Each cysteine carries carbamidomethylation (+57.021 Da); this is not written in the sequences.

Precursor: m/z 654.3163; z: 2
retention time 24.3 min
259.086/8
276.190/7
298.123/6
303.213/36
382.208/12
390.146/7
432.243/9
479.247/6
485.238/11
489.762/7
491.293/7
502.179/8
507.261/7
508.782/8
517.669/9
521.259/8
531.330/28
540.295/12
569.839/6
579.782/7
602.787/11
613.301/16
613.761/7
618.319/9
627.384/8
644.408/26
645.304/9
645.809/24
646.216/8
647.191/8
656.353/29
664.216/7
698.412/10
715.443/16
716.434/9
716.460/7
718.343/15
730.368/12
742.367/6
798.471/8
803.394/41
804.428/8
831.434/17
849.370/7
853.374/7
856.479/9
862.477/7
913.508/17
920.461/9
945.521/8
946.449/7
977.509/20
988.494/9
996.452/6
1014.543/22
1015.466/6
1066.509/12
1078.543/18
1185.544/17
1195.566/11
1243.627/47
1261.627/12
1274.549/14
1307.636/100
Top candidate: NDTDM(ox)AIIDKR, 99%
Modified residues: oxidation on M5
Molecular formula: C52H90N16O21S
Calculated monoisotopic mass: 1306.6187 Da
Protein: Ribose-phosphate pyrophosphokinase (prs, P0A719)
Taxon: Escherichia coli
Cleavage: one end was not made by the enzyme
What each peak is: 303.213 (y2) | 531.330 (y4) | 627.384 (y5-NH3) | 644.408 (y5) | 645.304 (p-H2O^2+) | 645.809 (p-NH3^2+) | 646.216 (b6-H2O) | 647.191 (b6-NH3) | 664.216 (b6) | 698.412 (y6-NH3) | 715.443 (y6) | 862.477 (y7) | 913.508 (y8-CH4SO) | 977.509 (y8) | 1078.543 (y9)

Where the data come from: The study's record names Saccharomyces cerevisiae and Escherichia coli str. K-12 substr. W3110. The study develops a workflow to enrich newly synthesised proteins labelled by BONCAT (azidohomoalanine) using click chemistry and streptavidin affinity capture for metaproteomics. It was tested on a mixture of AHA-labelled E. coli shifted from glucose to lactose and unlabelled yeast. It was then applied to a laboratory biogas reactor community shifted from glucose to ethanol. Sample details: extract: newly synthesised protein eluate (amino acid-blocked streptavidin beads). Protein digestion was performed with trypsin. MS used: Bruker Daltonics timsTOF series.